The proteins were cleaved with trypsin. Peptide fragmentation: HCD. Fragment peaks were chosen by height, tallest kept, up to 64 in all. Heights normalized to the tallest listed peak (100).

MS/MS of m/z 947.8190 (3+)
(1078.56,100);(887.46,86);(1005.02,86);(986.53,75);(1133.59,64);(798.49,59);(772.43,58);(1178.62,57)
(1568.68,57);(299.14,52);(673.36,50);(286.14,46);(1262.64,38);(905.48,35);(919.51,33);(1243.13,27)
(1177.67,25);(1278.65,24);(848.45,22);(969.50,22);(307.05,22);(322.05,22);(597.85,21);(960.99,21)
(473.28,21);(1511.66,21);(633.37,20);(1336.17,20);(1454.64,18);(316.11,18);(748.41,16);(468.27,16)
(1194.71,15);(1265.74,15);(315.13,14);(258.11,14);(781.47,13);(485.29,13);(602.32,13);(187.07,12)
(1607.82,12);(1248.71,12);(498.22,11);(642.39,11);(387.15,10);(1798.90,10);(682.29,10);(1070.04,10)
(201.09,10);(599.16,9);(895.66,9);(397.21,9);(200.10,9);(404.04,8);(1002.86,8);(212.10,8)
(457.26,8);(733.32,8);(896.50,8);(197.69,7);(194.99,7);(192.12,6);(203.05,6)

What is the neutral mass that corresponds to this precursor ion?
Using (m/z − 1.00728) × 3, the mass is 2840.435 Da.

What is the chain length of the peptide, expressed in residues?
Length: 27 residues.

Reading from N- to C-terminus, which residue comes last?
Arginine, written R.

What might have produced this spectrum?
VADAESLFAQNAETEAPALDLSLPGRR
Confidence: 99%
Could also be: n/a

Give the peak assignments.
  1078.56 y20^2
  1005.02 y19^2
  798.49 y7
  1178.62 y22^2
  286.14 b3
  905.48 y17^2
  1243.13 y23^2
  1177.67 y11-NH3
  1278.65 y24^2
  848.45 y16^2
  969.50 y18^2
  597.85 y11^2
  960.99 y18-NH3^2
  633.37 y12^2
  1336.17 y25^2
  316.11 int DAE
  748.41 y14^2
  468.27 y4-NH3
  1194.71 y11
  1265.74 y12
  315.13 int NAE
  258.11 int ADA
  781.47 y7-NH3
  485.29 y4
  187.07 int AD
  1248.71 y12-NH3
  387.15 int ADAE
  1070.04 y20-NH3^2
  201.09 int AE
  397.21 int PALD
  200.10 int AQ
  457.26 y8^2
  896.50 y8-NH3

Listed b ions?
b3.

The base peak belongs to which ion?
That peak, m/z 1078.56, is y20^2: the last 20 residues (FAQNAETEAPALDLSLPGRR), charge 2+.

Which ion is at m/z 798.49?
m/z 798.49 is identified as y7, representing the last 7 residues (LSLPGRR), charge 1+.